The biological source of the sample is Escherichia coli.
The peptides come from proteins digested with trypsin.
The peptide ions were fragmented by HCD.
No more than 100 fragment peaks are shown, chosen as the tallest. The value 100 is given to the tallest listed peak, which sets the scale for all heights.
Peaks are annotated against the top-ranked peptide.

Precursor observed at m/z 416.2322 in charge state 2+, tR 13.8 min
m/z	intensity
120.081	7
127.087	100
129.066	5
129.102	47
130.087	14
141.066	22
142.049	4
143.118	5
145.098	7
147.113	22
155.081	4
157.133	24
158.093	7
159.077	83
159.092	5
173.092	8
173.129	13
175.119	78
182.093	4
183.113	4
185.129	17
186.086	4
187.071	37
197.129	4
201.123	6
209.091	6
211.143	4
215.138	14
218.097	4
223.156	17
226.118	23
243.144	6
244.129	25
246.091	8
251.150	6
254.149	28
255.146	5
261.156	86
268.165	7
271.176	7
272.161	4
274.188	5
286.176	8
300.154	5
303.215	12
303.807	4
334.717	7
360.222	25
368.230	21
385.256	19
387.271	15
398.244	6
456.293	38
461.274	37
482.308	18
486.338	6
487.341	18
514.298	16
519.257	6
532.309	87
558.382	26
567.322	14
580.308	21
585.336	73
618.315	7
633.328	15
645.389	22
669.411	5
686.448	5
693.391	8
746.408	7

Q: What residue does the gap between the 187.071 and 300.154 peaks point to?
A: With a residue mass of 113.084, leucine or isoleucine (L/I) matches the gap of 113.083.

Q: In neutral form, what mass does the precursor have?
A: 830.450 Da; that is (m/z − 1.00728) times 2.

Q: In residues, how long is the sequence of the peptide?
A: Residue count: 8.

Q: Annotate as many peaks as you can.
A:
147.113  y1+ +K
261.156  y2+ +N
360.222  y3+ +V
461.274  y4+ +T
532.309  y5+ +A
645.389  y6+ +I
187.071  b2+ +DA
300.154  b3+ +I
129.102  y1-H2O+
130.087  y1-NH3+
243.144  y2-H2O+
244.129  y2-NH3+
514.298  y5-H2O+
159.077  a2+
272.161  a3+
268.165  IAT-H2O internal
286.176  IAT internal

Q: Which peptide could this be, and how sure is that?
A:
- DAIATVNK (confidence 0.99)

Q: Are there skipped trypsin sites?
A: There are none.

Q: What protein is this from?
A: Small ribosomal subunit protein bS1 (rpsA, P0AG69), residues 529 to 536.

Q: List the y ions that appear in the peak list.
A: y1, y2, y3, y4, y5 and y6.